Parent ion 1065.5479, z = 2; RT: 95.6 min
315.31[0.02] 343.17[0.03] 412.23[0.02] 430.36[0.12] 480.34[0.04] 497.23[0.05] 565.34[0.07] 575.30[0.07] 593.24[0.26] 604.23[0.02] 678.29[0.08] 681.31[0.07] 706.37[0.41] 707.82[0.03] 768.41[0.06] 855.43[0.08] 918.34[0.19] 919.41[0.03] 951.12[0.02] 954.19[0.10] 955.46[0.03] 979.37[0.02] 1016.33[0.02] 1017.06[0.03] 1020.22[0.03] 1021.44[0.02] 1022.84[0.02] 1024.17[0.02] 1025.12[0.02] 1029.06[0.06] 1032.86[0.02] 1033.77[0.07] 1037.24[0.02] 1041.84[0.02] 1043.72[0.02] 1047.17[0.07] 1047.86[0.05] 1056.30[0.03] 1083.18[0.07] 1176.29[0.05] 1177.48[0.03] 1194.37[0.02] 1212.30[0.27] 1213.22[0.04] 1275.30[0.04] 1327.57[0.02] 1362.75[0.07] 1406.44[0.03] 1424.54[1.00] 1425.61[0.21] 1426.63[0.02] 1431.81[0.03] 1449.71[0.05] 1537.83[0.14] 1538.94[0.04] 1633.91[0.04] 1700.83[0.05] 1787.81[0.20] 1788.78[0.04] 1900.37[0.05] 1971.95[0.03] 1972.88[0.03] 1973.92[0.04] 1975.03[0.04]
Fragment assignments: {"y13": 1424.54, "b4": 706.37, "y11": 1212.30, "b3": 593.24, "y13 M+1": 1425.61, "y16": 1787.81, "b6": 918.34, "y14": 1537.83, "b2": 430.36, "y9": 954.19, "a4": 678.29, "y8": 855.43, "a3": 565.34, "b3-H2O": 575.30, "y6": 681.31, "b10": 1362.75, "y7": 768.41, "y15": 1700.83, "b11": 1449.71, "y4": 497.23, "b13": 1633.91, "y16 M+1": 1788.78, "y14 M+1": 1538.94, "y11 M+1": 1213.22, "y4-NH3": 480.34, "b1": 343.17, "b11-H2O": 1431.81, "b6 M+1": 919.41, "y11-H2O": 1194.37, "y12": 1327.57, "b2-H2O": 412.23, "a1": 315.31}
What it could be:
#1 (tmt)-ISYIPDEEVSSPSPPQR, high
PTMs: a TMT 6/10/11-plex tag on the N-terminus
Formula: C91[13C]4H149N22[15N]O32
Theoretical neutral mass: 2129.0844 Da
Precursor error: -1.5 ppm
Bonds covered: 11 of 16
Protein match: Insulin-like growth factor 2 mRNA-binding protein 2 (IGF2BP2, Q9Y6M1)
Order not shown by the fragments: P12-S13, P14-R17

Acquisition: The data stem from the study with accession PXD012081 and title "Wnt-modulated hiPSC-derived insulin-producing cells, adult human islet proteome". The biological source of the sample is Homo sapiens. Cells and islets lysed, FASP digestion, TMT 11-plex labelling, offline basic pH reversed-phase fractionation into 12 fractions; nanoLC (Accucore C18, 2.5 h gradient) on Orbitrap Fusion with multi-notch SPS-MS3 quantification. The sample: run type: fraction series; material: hiPSC-derived pancreatic endocrine cells and adult pancreatic islets (mixed in TMT pool); extract: basic pH reversed-phase peptide fraction. Protease: trypsin. These are CID spectra acquired on Orbitrap Fusion. The fragment scans are low resolution (about ±0.5 m/z).